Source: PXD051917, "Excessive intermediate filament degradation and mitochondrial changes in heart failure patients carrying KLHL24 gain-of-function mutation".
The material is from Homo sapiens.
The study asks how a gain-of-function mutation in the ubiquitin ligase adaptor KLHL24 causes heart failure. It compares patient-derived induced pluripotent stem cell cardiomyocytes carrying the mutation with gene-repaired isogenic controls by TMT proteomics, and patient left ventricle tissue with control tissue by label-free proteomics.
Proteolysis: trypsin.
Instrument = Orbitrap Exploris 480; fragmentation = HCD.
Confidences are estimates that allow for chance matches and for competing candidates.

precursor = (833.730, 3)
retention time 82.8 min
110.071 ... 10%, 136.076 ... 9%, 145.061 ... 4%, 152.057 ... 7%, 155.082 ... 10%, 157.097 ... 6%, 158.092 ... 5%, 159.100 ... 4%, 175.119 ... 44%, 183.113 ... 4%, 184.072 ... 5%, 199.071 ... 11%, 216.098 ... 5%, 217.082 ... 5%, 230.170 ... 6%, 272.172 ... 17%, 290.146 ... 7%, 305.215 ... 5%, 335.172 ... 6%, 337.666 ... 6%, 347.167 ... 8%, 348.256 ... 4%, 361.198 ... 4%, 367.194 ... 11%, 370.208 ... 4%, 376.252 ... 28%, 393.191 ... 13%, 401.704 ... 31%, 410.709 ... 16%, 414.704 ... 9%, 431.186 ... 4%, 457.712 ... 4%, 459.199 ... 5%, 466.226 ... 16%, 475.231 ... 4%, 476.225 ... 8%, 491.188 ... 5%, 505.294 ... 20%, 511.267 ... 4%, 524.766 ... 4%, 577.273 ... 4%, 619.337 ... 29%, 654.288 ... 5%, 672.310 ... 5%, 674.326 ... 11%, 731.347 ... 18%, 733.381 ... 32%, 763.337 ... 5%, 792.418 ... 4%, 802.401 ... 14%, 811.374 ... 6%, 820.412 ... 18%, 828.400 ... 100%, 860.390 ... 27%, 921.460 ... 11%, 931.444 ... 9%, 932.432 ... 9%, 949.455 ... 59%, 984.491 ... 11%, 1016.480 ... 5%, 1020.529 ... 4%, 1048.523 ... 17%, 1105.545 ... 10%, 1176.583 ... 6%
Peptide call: not identified
Neutral mass: 2498.168 Da